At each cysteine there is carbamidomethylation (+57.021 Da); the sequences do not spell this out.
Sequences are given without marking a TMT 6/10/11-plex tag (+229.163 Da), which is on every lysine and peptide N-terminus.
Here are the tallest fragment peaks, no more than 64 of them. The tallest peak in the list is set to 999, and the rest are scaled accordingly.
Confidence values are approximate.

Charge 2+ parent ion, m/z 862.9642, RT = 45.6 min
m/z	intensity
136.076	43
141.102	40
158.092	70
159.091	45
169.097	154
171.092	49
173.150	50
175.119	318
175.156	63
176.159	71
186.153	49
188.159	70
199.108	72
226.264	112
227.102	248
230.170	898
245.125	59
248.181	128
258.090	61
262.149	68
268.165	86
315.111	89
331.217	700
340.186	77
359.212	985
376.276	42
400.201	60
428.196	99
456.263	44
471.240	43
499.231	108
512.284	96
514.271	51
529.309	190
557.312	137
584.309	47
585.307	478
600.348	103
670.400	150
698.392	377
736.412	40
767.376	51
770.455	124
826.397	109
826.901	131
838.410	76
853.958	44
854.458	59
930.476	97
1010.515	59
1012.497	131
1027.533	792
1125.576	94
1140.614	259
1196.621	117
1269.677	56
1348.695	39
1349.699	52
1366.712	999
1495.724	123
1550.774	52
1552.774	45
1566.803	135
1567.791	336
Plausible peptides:
1) EPELPCGLAPAVSR (confidence 0.99)
Molecular formula: C72[13C]4H126N19[15N]O23S
Error: +0.5 ppm
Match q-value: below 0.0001
Protein match: Gem-associated protein 5 (GEMIN5, Q8TEQ6)
Location: 788-801
Protein's organism: Homo sapiens
Neutral mass: 1723.914 Da
What each peak is: AP-CO internal 141.102, y1-NH3 158.092, AP internal 169.097, y1 175.119, PE-CO internal 199.108, PE internal 227.102, intact tag 230.170, y2-NH3 245.125, PC internal 258.090, y2 262.149, PAV internal 268.165, PCG internal 315.111, a1 331.217, PEL internal 340.186, b1 359.212, LPCG internal 428.196, b2 456.263, PCGLA internal 499.231, y5-NH3 512.284, y10 2+ 514.271, y5 529.309, a3 557.312, b3 585.307, y6 600.348, a4 670.400, b4 698.392, y8 770.455, prec-H2O 2+ 853.958, prec-NH3 2+ 854.458, y9 930.476, y10-NH3 1010.515, b7 1012.497, y10 1027.533, b8 1125.576, y11 1140.614, b9 1196.621, y12 1269.677, y13-H2O 1348.695, y13-NH3 1349.699, y13 1366.712

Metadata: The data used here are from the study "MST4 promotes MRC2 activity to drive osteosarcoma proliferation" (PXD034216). Taxonomy: Homo sapiens. Sample details: strain: SaOS-2; material: osteosarcoma cells; tmt mix: MST4 overexpression and empty vector control, three replicates each. Proteolytic enzyme: trypsin. Data were collected with HCD fragmentation on Orbitrap Fusion.